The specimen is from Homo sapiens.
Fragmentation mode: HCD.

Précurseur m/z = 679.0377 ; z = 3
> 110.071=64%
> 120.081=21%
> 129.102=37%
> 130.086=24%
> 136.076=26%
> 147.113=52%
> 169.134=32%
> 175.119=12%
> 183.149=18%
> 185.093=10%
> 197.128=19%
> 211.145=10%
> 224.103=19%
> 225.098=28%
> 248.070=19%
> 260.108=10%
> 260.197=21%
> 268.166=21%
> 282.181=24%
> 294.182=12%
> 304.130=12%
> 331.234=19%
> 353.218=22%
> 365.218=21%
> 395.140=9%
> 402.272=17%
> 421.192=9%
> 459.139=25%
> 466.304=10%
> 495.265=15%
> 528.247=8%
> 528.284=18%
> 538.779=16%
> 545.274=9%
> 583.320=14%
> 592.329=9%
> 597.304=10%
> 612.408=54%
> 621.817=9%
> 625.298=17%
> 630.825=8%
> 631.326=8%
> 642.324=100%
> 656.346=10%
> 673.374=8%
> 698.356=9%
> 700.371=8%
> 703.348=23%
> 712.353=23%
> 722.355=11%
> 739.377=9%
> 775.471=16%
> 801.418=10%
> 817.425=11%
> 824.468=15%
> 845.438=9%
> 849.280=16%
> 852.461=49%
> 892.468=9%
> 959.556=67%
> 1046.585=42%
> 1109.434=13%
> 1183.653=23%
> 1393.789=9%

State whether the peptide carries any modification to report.
No.

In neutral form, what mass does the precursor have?
That works out to 2034.091 Da: (m/z − 1.00728) × 3.

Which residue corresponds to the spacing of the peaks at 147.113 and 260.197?
The spacing of 113.084 matches leucine or isoleucine (L/I), whose residue mass is 113.084.

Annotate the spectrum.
{"147.113": "y1", "260.197": "y2", "331.234": "y3", "402.272": "y4", "612.408": "y6", "775.471": "y7", "959.556": "y9", "1046.585": "y10", "1183.653": "y11", "592.329": "y11^2", "1393.789": "y13", "294.182": "b3", "365.218": "b4", "528.284": "b5", "642.324": "b6", "739.377": "b7", "852.461": "b8", "495.265": "b9^2", "538.779": "b10^2", "630.825": "b12^2", "712.353": "b13^2", "817.425": "b15^2", "129.102": "y1-H2O", "130.086": "y1-NH3", "583.320": "y11-H2O^2", "625.298": "b6-NH3", "722.355": "b7-NH3", "621.817": "b12-H2O^2", "703.348": "b13-H2O^2", "824.468": "a8", "169.134": "internal PV-CO", "183.149": "internal PI-CO", "185.093": "internal SP", "197.128": "internal PV", "211.145": "internal PI", "225.098": "internal HS", "268.166": "internal PVA", "282.181": "internal PLA", "353.218": "internal PLAA", "466.304": "internal PLAAL", "545.274": "internal PVAYN", "110.071": "Imm-H", "136.076": "Imm-Y", "631.326": "b12^2 isotope"}

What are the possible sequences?
PPVAYNPIHSPSYPLAALK
Conf.: 98%
Alternative assignments: nothing close

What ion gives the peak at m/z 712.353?
Peak m/z 712.353 -> b13^2: the first 13 residues (PPVAYNPIHSPSY), charge 2+.